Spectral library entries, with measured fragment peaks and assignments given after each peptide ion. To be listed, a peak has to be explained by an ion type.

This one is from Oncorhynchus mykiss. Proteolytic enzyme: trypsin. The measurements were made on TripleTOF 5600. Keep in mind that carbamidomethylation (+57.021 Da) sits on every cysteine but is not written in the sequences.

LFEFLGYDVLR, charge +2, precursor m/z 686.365
* '221.091','55' internal GY
* '233.167','555' a2
* '261.156','281' b2
* '277.117','313' internal FE
* '387.278','74' y3
* '390.195','275' b3
* '424.188','128' internal FEF
* '449.199','91' internal LGYD
* '665.360','253' y5
* '722.383','999' y6
* '835.472','500' y7
* '982.528','566' y8
* '1111.582','540' y9
Est. probability: 99%

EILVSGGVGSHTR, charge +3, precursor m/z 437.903
* '202.082','52' internal SGG
* '213.158','61' internal LV
* '215.140','450' a2
* '225.122','46' b2-18
* '243.130','131' b2
* '276.171','45' y2
* '279.147','26' y5^2
* '301.151','56' internal VSGG
* '338.209','261' b3-18
* '356.217','45' b3
* '357.188','118' y7^2
* '385.701','190' y8^2
* '413.218','50' y3
* '420.203','65' y9-18^2
* '455.294','39' b4
* '500.254','125' y4
* '524.305','34' b5-18
* '539.266','68' y5-18
* '557.278','597' y5
* '656.339','85' y6
* '713.371','105' y7
* '753.376','21' y8-17
* '755.444','13' b8
* '770.391','204' y8
* '839.412','26' y9-18
* '857.423','999' y9
* '956.491','322' y10
* '1069.579','219' y11
Est. probability: 99%

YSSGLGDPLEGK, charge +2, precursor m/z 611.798
* '223.112','213' a2
* '251.105','212' b2
* '315.168','150' y3-18
* '543.317','999' y5
* '658.344','171' y6
* '715.363','437' y7
* '828.438','91' y8
* '972.508','395' y10
* '1059.525','212' y11
Est. probability: 99%